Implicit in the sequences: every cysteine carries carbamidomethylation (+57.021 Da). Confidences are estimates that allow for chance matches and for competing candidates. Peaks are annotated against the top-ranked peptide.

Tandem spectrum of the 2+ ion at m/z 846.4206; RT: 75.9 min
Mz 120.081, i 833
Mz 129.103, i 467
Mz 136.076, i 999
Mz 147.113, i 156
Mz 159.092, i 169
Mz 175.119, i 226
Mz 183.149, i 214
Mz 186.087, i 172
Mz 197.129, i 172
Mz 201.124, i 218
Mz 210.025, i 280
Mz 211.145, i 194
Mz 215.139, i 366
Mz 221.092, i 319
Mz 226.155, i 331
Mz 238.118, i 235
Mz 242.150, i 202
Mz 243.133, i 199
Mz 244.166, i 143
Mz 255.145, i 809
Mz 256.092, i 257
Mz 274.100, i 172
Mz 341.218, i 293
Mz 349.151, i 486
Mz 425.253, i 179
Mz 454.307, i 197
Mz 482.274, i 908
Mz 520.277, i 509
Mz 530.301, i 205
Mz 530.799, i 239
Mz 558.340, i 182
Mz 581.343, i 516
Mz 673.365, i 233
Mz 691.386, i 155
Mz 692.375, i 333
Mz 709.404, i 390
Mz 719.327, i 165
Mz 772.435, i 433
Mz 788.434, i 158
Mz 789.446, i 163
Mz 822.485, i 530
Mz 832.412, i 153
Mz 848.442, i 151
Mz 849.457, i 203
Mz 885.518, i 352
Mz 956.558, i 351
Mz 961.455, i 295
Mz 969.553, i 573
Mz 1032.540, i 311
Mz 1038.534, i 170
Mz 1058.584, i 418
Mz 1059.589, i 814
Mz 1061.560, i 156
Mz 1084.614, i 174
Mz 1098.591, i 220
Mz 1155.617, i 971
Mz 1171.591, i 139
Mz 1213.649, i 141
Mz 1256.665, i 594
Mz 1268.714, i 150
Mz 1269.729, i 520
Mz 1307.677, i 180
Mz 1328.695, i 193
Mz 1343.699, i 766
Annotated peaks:
F immonium: 120.081
Y immonium: 136.076
internal GQ: 186.087
b2: 221.092
internal LQ: 242.150
y2: 255.145
internal LQV: 341.218
b3: 349.151
y4: 425.253
y5: 482.274
y6: 581.343
y7-NH3: 692.375
y7: 709.404
y8: 822.485
y9: 969.553
y10: 1098.591
y11: 1155.617
y12: 1256.665
y13: 1343.699
Possible peptides:
#1 YGQSTGEFLQVGGIHV: almost certain, 99%
Modified residues: none; Elemental formula: C76H114N20O24; Monoisotopic mass: 1690.8315 Da; Precursor error: -2.9 ppm; Bond coverage: 12 of 15; Observed mass: 1690.827 Da

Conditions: Source organism: Homo sapiens. Ions fragmented via HCD.